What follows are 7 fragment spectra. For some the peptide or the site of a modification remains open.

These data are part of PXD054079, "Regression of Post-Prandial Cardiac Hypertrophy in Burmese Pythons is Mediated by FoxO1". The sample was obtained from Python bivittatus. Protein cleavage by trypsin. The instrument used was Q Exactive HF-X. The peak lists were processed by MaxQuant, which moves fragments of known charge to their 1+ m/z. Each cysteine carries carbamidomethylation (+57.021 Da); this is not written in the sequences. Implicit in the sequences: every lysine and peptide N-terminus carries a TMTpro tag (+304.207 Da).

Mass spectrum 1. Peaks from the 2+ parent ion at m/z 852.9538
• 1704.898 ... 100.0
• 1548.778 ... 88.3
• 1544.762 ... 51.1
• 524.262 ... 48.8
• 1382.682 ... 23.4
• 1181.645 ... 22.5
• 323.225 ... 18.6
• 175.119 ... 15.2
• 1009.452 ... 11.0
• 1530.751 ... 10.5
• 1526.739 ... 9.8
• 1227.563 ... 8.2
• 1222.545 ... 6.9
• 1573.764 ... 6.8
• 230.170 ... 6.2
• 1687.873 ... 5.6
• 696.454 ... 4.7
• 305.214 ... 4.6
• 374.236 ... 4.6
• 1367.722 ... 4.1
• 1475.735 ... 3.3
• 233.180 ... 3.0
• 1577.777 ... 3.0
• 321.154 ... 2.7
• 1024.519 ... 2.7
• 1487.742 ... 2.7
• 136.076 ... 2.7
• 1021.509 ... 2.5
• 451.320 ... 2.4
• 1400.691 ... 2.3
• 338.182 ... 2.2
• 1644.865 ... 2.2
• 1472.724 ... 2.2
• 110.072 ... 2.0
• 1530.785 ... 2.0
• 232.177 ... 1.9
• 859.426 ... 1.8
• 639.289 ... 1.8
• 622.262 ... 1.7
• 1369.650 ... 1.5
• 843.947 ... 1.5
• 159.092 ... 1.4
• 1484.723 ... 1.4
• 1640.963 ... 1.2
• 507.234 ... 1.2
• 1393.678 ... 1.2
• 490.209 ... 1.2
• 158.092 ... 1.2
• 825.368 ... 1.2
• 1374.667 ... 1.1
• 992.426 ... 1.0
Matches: none found

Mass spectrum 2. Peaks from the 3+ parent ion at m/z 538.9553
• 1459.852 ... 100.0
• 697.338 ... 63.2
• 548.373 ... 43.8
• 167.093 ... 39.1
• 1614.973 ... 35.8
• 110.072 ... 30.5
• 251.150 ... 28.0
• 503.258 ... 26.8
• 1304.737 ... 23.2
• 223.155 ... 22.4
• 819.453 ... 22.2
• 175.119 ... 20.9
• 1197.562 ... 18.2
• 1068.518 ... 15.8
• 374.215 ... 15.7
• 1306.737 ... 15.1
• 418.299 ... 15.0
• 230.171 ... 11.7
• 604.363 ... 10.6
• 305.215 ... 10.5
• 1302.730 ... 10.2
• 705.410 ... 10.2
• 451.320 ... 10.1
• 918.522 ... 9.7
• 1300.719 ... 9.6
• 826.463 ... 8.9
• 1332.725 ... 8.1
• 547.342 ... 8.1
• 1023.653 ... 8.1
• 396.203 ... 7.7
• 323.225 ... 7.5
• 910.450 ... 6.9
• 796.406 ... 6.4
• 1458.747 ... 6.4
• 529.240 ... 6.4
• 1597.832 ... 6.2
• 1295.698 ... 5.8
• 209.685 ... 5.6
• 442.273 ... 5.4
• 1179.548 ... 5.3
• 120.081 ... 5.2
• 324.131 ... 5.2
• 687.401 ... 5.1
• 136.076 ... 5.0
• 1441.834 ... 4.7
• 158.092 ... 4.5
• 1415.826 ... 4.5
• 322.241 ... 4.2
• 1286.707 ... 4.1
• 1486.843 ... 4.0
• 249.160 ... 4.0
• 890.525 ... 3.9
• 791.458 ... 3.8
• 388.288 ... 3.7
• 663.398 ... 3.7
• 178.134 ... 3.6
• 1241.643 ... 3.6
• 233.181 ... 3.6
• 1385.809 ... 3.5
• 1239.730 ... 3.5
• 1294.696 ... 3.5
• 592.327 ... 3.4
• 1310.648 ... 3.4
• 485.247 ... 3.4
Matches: none found

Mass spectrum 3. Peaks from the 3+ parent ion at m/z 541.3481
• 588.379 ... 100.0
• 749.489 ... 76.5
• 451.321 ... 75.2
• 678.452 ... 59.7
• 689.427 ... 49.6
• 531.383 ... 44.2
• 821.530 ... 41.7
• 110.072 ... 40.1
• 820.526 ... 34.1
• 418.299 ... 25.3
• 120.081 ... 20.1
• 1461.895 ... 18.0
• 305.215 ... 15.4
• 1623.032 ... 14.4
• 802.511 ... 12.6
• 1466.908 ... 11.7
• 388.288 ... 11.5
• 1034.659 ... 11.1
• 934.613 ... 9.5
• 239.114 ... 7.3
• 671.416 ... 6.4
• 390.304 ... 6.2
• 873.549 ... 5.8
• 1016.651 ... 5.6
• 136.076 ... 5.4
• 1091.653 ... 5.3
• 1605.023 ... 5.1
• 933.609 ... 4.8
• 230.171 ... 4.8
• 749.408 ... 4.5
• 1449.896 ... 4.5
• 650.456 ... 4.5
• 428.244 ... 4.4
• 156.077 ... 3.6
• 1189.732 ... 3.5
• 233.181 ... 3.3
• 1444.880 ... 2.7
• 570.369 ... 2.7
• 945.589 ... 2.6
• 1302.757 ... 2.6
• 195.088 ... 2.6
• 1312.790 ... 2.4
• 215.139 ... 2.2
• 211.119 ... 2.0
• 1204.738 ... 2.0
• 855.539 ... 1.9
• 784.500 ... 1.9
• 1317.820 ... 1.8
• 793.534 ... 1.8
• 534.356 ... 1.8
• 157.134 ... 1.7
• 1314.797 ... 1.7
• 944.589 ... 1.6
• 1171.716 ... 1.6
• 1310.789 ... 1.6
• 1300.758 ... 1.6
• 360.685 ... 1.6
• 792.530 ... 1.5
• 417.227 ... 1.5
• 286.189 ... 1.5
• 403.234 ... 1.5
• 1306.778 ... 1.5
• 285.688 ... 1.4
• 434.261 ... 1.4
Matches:
#1 ILLYGLGHK (less likely)
Peak annotations:
imm H	110.07
imm Y	136.08
whole tag	305.22
a1	390.30
b1	418.30
y1	451.32
b2	531.38
y2-H2O	570.37
y2	588.38
b7-H2O	1016.65
b7	1034.66
y7	1091.65
b8	1171.72
y8	1204.74

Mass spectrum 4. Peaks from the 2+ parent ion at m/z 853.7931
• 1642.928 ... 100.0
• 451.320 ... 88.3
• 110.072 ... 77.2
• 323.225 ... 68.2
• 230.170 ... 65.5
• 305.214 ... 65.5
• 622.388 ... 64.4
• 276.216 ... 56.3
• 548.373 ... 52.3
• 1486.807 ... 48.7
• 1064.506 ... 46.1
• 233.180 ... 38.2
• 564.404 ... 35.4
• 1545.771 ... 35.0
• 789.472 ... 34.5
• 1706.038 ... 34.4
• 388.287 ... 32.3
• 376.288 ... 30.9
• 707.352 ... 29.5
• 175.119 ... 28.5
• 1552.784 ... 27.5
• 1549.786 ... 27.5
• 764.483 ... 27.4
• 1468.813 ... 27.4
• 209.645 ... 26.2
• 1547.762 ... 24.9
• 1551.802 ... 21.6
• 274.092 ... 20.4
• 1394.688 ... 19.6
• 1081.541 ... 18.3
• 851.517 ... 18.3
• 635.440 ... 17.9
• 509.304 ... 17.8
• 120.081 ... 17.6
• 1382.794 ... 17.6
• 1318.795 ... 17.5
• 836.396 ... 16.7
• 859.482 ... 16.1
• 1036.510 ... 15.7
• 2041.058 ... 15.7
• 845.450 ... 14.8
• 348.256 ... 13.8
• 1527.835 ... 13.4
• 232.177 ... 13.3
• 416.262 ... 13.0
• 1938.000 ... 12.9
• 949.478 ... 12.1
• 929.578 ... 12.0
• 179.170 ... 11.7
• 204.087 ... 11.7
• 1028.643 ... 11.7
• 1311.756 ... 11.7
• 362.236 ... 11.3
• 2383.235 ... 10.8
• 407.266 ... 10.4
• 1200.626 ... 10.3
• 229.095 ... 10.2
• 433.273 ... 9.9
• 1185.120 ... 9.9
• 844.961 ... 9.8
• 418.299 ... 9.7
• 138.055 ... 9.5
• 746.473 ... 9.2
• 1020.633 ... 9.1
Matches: unassigned

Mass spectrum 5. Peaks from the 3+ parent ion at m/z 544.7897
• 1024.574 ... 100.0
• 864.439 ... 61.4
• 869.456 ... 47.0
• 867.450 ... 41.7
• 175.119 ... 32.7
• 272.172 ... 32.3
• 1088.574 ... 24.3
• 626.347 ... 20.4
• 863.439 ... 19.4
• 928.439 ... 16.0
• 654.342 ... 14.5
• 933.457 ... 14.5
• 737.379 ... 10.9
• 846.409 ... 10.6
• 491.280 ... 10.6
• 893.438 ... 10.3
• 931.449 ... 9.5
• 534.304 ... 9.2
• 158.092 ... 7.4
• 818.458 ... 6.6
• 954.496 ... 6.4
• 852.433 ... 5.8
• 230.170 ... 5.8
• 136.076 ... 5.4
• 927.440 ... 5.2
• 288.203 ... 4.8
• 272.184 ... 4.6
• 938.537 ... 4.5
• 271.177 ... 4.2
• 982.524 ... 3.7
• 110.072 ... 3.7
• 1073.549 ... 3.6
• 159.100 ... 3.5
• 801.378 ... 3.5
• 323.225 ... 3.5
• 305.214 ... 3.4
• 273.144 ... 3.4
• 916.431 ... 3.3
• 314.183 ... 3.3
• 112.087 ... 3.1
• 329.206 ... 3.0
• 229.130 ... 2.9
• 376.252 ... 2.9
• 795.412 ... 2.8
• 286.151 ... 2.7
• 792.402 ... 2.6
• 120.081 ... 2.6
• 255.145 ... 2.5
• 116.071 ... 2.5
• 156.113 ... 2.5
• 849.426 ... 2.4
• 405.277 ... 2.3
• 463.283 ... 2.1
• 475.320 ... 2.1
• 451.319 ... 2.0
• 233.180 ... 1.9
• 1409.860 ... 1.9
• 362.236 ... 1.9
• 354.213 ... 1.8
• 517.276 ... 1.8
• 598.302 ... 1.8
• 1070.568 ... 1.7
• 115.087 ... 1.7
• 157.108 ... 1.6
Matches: unknown

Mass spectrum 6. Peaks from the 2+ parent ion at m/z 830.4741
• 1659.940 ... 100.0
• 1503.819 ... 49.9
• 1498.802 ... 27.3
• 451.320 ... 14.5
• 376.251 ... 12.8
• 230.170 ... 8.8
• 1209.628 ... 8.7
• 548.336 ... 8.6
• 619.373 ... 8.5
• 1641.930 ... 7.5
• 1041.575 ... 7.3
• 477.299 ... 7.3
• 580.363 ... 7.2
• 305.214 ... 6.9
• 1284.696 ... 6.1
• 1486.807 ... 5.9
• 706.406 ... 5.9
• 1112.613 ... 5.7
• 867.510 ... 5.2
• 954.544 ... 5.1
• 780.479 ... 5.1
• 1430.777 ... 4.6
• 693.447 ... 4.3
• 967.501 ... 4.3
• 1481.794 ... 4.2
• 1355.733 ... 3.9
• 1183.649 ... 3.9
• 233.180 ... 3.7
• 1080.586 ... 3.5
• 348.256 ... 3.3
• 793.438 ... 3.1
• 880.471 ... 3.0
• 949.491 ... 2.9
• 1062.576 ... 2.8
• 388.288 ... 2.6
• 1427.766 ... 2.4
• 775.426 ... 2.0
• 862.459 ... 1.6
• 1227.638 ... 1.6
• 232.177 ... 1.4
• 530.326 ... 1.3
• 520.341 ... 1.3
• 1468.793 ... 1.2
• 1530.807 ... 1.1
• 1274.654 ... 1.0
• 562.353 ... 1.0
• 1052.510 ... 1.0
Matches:
#1 AIFEDSLEK (highly likely)
Peak annotations:
whole tag	305.21
a1	348.26
b1	376.25
y1	451.32
y2-H2O	562.35
y2	580.36
y3	693.45
y4	780.48
b5-H2O	862.46
b5	880.47
b6-H2O	949.49
b6	967.50
b7-H2O	1062.58
b7	1080.59
b8	1209.63
y8	1284.70
p	1659.94

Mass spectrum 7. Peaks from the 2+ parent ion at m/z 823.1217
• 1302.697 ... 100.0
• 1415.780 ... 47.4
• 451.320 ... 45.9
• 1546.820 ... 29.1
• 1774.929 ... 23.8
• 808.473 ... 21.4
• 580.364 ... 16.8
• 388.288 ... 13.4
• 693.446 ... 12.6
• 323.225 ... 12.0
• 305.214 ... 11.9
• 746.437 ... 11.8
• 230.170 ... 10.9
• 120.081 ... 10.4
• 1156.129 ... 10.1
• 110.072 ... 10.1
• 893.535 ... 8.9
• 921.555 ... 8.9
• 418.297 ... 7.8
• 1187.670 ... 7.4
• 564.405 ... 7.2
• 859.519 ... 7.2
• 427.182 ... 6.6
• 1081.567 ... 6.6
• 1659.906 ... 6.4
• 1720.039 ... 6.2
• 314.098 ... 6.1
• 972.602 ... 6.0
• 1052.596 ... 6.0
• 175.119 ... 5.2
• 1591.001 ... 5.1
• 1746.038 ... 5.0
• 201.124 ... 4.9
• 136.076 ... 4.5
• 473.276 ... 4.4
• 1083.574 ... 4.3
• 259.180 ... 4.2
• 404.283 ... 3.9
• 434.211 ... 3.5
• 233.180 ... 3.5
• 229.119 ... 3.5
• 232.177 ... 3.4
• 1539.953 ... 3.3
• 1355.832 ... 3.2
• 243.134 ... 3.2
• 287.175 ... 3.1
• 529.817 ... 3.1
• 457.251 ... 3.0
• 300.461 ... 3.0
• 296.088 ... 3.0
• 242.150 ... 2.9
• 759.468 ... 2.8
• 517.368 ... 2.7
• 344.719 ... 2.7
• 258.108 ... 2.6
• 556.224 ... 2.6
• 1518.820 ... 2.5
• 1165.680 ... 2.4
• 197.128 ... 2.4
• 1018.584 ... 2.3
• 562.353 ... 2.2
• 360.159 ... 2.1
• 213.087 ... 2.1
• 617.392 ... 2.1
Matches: no reliable match